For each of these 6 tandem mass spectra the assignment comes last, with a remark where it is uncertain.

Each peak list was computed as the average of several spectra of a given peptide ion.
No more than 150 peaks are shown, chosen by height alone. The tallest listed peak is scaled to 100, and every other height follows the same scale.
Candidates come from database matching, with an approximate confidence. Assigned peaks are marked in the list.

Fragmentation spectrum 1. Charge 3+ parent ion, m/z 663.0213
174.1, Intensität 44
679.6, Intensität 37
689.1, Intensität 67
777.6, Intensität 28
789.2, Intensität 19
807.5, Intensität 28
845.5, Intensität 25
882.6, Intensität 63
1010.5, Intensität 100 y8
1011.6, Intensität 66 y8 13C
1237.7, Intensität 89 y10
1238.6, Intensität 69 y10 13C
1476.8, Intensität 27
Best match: TVVLVTHQVEFLTETDR
Match confidence: 0.60

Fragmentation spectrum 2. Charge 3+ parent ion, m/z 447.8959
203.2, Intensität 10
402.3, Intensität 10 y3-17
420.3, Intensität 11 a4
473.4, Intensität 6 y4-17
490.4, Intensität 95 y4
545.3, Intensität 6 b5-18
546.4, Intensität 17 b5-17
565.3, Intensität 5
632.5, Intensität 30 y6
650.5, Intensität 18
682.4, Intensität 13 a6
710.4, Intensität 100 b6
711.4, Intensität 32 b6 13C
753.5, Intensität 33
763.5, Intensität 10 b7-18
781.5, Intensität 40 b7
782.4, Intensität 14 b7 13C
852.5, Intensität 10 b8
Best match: RFSGDFAAAMIR
Match confidence: 0.90
Theoretical neutral mass: 1340.6659 Da

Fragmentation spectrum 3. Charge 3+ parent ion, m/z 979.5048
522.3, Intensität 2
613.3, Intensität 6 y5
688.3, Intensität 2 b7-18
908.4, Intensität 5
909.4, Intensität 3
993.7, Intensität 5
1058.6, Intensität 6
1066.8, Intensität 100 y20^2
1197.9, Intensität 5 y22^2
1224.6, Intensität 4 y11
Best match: TAAN(deam)AIYVPPAQQGTIDLQSGILHAEEK
Match confidence: 0.30
Not ruled out: TAANAIYVPPAQ(deam)QGTIDLQSGILHAEEK 0.15; TAANAIYVPPAQQ(deam)GTIDLQSGILHAEEK 0.10; TAANAIYVPPAQQGTIDLQ(deam)SGILHAEEK 0.05
Localization is not certain.

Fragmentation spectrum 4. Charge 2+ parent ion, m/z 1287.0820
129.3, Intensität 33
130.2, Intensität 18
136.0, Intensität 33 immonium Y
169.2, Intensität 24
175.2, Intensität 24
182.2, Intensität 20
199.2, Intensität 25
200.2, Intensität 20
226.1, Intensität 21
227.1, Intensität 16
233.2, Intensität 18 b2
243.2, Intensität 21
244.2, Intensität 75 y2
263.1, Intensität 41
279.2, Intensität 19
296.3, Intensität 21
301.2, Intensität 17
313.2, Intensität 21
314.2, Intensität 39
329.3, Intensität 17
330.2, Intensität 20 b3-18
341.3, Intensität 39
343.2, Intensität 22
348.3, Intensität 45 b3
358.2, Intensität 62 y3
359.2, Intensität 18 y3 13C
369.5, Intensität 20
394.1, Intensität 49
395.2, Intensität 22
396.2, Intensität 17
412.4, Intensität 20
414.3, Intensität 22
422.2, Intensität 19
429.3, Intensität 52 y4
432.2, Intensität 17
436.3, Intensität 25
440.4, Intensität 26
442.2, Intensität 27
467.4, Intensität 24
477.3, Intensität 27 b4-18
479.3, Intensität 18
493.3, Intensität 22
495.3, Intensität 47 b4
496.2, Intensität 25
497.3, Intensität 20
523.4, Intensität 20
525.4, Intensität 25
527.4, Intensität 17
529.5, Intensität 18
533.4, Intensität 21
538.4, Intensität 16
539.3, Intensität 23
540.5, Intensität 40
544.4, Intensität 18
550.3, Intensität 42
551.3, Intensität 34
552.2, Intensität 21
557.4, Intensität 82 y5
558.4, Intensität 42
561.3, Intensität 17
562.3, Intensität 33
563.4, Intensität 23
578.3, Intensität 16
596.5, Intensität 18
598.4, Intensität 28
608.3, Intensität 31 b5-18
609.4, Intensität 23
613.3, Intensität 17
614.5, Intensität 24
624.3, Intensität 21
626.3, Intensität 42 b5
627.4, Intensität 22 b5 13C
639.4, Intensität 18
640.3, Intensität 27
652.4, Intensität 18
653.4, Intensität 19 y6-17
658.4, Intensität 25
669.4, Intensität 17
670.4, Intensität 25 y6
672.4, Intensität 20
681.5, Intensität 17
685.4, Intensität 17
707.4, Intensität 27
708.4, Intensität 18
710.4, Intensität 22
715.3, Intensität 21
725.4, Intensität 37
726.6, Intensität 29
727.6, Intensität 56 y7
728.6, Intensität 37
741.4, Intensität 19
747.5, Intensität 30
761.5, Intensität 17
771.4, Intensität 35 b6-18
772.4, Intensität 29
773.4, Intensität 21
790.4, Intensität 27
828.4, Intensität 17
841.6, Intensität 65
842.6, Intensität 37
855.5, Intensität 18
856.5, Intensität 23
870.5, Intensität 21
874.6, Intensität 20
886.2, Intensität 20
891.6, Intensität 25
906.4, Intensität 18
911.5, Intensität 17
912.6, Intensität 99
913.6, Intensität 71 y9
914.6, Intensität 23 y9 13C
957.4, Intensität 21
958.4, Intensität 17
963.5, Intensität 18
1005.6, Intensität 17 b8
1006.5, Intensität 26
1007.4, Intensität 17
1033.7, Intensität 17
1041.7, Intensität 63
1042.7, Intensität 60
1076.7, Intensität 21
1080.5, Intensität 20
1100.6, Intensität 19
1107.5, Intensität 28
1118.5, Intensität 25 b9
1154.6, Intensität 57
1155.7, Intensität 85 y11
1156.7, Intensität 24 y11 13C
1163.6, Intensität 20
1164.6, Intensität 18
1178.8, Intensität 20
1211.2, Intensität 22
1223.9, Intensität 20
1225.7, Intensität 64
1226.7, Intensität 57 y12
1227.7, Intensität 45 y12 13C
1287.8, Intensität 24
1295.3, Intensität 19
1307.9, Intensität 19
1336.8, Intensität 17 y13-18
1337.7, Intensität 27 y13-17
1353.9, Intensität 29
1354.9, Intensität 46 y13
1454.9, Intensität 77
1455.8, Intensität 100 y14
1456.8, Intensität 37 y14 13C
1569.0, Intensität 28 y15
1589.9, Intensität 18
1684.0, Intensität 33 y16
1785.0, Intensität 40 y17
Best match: TMDM(ox)MYTDITQALEAN(deam)GIQANPK
Match confidence: 0.85
Not ruled out: TMDM(ox)MYTDITQ(deam)ALEANGIQANPK 0.15
Localization is not certain.
Theoretical neutral mass: 2572.1495 Da

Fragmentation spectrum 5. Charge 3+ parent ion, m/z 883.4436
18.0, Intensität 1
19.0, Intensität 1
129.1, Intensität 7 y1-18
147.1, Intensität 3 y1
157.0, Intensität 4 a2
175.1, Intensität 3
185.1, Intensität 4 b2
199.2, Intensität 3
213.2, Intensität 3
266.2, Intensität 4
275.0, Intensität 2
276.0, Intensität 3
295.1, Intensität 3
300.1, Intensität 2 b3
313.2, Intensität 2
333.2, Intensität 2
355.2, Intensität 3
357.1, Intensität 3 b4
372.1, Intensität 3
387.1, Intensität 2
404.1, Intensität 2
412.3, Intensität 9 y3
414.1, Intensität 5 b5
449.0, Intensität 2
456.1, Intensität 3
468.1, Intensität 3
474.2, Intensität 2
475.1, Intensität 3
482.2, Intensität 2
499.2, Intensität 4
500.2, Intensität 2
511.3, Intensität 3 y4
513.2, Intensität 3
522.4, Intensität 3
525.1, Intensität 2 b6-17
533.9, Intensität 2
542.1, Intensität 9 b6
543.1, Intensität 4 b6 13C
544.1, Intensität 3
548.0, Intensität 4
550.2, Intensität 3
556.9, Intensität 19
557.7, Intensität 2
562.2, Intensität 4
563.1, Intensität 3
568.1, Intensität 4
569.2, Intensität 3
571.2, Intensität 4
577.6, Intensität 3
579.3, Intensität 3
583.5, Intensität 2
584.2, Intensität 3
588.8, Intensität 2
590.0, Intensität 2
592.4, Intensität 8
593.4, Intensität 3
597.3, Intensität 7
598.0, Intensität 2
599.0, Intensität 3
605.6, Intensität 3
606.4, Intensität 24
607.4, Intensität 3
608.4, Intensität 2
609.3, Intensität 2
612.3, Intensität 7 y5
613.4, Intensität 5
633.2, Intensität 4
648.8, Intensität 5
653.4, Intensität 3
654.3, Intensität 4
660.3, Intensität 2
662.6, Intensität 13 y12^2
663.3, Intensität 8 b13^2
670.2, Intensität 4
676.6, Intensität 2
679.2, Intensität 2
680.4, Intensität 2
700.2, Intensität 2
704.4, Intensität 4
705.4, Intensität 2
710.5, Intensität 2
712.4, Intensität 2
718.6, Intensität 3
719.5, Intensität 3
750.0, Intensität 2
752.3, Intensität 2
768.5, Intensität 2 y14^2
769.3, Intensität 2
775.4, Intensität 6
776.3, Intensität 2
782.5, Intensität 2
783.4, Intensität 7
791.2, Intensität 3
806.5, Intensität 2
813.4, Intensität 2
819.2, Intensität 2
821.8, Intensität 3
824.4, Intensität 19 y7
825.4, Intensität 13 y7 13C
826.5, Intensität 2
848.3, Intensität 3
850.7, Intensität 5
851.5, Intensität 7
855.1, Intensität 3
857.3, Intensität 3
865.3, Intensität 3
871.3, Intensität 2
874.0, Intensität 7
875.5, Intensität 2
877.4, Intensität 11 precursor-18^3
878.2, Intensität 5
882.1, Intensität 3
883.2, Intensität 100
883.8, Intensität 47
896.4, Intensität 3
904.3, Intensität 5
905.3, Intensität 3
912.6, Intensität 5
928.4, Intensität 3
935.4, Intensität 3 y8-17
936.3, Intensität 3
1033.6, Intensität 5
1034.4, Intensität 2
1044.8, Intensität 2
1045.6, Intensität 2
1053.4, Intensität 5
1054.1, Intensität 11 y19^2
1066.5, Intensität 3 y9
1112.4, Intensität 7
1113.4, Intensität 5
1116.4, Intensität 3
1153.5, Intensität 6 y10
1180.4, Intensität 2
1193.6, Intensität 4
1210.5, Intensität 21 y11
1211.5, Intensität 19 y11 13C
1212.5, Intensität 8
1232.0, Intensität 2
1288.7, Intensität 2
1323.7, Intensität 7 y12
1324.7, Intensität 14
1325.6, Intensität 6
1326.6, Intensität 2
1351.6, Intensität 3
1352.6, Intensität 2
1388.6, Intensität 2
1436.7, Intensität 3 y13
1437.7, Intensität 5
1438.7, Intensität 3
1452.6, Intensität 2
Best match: SPDGGKPEQ(deam)TDVLIGSNQPDTVHKK
Match confidence: 0.70
Not ruled out: SPDGGKPEQTDVLIGSNQ(deam)PDTVHKK 0.15; SPDGGKPEQTDVLIGSN(deam)QPDTVHKK 0.10
Localization is not certain.

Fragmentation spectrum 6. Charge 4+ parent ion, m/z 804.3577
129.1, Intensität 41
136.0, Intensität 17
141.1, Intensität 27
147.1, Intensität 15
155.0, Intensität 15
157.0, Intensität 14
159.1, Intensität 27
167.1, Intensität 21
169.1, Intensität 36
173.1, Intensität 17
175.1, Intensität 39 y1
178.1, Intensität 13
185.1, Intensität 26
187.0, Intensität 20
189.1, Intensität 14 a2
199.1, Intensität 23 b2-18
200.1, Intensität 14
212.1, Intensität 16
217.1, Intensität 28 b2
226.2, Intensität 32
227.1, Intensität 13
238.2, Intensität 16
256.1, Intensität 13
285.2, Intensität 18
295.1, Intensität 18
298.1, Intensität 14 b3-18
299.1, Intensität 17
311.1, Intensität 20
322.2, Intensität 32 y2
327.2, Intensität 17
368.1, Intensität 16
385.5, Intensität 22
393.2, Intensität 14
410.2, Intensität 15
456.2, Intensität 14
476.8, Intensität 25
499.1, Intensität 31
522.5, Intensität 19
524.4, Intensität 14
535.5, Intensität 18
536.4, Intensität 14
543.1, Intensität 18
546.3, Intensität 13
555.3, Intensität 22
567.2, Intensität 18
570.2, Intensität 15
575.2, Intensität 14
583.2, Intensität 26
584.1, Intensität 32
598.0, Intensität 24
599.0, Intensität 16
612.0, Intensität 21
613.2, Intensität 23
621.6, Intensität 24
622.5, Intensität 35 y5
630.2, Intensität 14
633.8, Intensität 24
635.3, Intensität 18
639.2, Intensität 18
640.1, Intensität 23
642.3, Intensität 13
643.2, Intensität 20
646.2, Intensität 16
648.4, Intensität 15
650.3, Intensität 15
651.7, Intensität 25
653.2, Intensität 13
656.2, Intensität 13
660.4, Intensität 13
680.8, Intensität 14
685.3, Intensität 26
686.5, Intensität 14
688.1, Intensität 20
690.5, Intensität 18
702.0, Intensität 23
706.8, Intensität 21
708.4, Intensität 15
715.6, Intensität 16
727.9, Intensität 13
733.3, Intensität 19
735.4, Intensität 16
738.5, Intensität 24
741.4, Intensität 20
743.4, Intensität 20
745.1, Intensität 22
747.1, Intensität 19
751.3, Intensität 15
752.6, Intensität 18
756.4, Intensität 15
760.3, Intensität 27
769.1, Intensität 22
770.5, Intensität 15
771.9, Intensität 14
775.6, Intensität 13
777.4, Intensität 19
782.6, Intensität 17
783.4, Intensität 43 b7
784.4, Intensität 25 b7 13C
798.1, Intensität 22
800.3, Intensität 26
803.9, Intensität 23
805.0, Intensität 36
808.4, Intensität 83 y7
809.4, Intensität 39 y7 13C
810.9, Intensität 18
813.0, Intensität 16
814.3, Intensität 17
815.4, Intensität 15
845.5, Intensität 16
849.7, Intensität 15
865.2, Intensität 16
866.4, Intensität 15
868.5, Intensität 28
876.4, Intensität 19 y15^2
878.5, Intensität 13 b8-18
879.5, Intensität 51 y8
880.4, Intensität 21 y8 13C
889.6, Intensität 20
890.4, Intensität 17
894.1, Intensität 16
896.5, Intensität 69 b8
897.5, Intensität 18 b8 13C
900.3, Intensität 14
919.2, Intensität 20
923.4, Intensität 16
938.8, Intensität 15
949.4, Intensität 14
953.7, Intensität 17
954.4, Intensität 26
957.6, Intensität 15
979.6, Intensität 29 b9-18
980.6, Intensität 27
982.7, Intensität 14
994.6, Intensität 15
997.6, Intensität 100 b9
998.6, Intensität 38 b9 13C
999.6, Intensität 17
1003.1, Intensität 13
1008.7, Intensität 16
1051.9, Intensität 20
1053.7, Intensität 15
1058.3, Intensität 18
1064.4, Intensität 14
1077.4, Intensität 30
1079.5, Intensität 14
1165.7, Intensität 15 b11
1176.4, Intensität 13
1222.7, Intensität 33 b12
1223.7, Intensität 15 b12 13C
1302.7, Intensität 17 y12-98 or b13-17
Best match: TDVDRPVITPAGPSGPSS(ph)PQS(ph)EAGESNVFR
Match confidence: 0.80
Not ruled out: TDVDRPVITPAGPS(ph)GPSSPQS(ph)EAGESNVFR 0.05; TDVDRPVITPAGPSGPS(ph)SPQS(ph)EAGESNVFR 0.05
Localization is not certain.

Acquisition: The sample is from Zea mays. The method of fragmentation was HCD. Expect fragment mass errors of up to 0.5 m/z.